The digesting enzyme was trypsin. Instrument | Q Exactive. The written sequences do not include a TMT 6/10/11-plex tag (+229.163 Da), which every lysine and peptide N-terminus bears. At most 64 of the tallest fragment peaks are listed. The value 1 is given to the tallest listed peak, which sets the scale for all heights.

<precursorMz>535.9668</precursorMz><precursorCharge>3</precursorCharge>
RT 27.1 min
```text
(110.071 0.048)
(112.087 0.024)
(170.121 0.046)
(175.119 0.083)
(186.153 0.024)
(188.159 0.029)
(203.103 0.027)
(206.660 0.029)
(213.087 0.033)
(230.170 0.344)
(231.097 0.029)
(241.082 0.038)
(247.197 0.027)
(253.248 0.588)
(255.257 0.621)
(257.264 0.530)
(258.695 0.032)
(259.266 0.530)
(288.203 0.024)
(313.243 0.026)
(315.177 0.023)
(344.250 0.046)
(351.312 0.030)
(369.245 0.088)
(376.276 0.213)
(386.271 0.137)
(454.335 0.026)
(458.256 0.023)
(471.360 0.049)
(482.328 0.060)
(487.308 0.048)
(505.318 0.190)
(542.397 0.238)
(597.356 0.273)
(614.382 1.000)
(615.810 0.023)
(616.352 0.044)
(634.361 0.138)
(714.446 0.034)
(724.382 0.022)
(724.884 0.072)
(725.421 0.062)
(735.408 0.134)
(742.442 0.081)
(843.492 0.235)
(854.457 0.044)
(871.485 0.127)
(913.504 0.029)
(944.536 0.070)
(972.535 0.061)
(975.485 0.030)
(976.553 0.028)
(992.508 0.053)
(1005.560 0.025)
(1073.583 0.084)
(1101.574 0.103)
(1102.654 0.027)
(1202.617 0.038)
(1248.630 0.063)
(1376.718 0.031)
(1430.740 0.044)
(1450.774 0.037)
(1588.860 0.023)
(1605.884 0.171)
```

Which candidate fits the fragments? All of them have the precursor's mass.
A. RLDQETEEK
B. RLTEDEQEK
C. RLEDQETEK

RLDQETEEK, option A. Matches (b and y ions) = 12 for A, 5 for B and 7 for C.

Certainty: 99%
Fragment annotation: immonium R-NH3 (112.09); intact tag (230.17); y1 (376.28); b1 (386.27); a2 (471.36); b2-NH3 (482.33); y2-H2O (487.31); y2 (505.32); b3-NH3 (597.36); b3 (614.38); b8²⁺ (615.81); y3-H2O (616.35); y3 (634.36); a4 (714.45); y4 (735.41); b4 (742.44); a5 (843.49); b5-NH3 (854.46); b5 (871.49); a6 (944.54); b6 (972.54); y6-NH3 (975.49); y6 (992.51); a7 (1073.58); b7 (1101.57); y8-H2O (1202.62); parent (1605.88)